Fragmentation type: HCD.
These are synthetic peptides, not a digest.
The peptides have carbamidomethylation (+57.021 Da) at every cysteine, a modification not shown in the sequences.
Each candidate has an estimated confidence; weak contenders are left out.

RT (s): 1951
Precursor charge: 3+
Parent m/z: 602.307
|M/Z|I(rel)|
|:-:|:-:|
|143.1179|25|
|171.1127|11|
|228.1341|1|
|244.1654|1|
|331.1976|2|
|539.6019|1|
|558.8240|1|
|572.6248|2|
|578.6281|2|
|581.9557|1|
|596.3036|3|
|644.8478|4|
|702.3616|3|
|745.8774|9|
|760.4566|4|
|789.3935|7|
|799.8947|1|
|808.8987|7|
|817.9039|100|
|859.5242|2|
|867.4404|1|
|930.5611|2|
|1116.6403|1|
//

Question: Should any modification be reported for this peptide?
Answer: Nope.

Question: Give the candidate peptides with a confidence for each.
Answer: AVGSSDGDWAVSTLKSPK
Probability: 99%

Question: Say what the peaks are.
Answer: {"817.9039": "y16^2", "143.1179": "a2", "171.1127": "b2", "745.8774": "y14^2", "808.8987": "y16-H2O^2", "789.3935": "y15^2", "644.8478": "y12^2", "760.4566": "y7", "596.3036": "parent-H2O^3", "702.3616": "y13^2", "859.5242": "y8", "578.6281": "y17^3", "930.5611": "y9", "331.1976": "y3", "1116.6403": "y10", "228.1341": "b3", "867.4404": "y17^2", "558.8240": "y10^2", "244.1654": "y2"}